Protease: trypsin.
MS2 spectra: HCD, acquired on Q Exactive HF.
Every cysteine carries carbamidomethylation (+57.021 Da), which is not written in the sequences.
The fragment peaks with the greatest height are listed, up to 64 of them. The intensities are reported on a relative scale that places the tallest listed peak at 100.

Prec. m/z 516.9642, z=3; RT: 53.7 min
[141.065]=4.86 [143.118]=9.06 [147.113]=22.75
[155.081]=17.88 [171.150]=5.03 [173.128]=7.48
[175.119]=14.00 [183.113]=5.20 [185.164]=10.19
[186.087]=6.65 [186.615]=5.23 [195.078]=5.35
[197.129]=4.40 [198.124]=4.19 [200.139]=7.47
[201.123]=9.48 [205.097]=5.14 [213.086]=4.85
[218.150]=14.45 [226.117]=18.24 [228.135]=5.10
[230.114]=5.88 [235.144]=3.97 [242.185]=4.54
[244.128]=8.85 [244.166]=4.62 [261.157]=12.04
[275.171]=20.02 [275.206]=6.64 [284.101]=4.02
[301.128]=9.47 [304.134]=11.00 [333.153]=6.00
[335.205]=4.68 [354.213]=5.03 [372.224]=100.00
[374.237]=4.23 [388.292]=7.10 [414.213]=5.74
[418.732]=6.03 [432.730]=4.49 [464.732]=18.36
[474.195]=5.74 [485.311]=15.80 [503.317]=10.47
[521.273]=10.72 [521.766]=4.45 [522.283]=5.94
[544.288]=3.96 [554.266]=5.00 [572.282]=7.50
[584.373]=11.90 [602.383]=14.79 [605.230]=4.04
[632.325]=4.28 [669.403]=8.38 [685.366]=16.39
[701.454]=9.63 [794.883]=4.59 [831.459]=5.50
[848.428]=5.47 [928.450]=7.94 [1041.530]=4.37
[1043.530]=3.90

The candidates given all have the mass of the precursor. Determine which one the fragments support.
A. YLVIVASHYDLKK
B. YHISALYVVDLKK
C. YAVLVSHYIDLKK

B. Ion matches (b and y): 4 for A, 11 for B and 4 for C.

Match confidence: 0.99
Explained peaks:
m/z 147.113: y1
m/z 275.206: y2
m/z 388.292: y3
m/z 503.317: y4
m/z 602.383: y5
m/z 701.454: y6
m/z 301.128: b2
m/z 414.213: b3
m/z 572.282: b5
m/z 685.366: b6
m/z 848.428: b7
m/z 485.311: y4-H2O
m/z 584.373: y5-H2O
m/z 554.266: b5-H2O
m/z 544.288: a5